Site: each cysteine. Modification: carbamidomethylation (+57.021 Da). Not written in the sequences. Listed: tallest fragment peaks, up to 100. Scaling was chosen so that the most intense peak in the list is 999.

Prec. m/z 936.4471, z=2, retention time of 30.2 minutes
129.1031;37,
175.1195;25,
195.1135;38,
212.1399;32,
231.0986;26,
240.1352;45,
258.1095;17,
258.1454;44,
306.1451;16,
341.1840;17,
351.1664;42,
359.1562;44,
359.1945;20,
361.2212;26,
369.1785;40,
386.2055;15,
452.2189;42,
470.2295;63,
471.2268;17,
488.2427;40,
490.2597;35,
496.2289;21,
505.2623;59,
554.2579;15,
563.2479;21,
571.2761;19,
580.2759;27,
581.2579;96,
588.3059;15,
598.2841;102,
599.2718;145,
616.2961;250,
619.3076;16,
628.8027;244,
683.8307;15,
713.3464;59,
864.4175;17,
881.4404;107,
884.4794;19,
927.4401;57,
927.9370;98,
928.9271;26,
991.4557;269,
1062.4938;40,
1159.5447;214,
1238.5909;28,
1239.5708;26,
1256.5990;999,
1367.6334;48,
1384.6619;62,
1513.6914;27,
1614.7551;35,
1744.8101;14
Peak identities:
- 175.1195: y(1) +R
- 361.2212: y(3) +SV
- 490.2597: y(4) +E
- 619.3076: y(5) +E
- 991.4557: y(9)
- 496.2289: y(9)^2+
- 1062.4938: y(10) +A
- 1159.5447: y(11) +P
- 580.2759: y(11)^2+
- 1256.5990: y(12) +P
- 628.8027: y(12)^2+
- 1384.6619: y(13) +Q
- 1513.6914: y(14) +E
- 1614.7551: y(15) +T
- 258.1454: b(2) +KE
- 359.1945: b(3) +T
- 616.2961: b(5) +EQ
- 713.3464: b(6) +P
- 881.4404: b(8) +PA
- 571.2761: y(11)-H2O^2+
- 1238.5909: y(12)-H2O
- 1239.5708: y(12)-NH3
- 1367.6334: y(13)-NH3
- 683.8307: y(13)-H2O^2+
- 240.1352: b(2)-H2O
- 341.1840: b(3)-H2O
- 470.2295: b(4)-H2O
- 598.2841: b(5)-H2O
- 599.2718: b(5)-NH3
- 864.4175: b(8)-NH3
- 927.4401: prec-H2O^2+
- 927.9370: prec-NH3^2+
- 195.1135: int. PP
- 231.0986: int. ET
- 258.1095: int. EQ
- 359.1562: int. TEQ
- 452.2189: int. EQPP
Likeliest peptide: KETEQPPAPGSMEESVR
Posterior probability: 99%
Molecular formula: C77H126N22O30S
Theoretical neutral mass: 1870.8731 Da
Precursor error: +3.5 ppm
Bond coverage: 11 of 16
Species: Homo sapiens
Neutral mass: 1870.880 Da
Stretches of unproven order: K1-E2, P9-M12, S15-V16

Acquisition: Taxon: Homo sapiens. Proteolysis: trypsin. The technique used to fragment the peptides was HCD.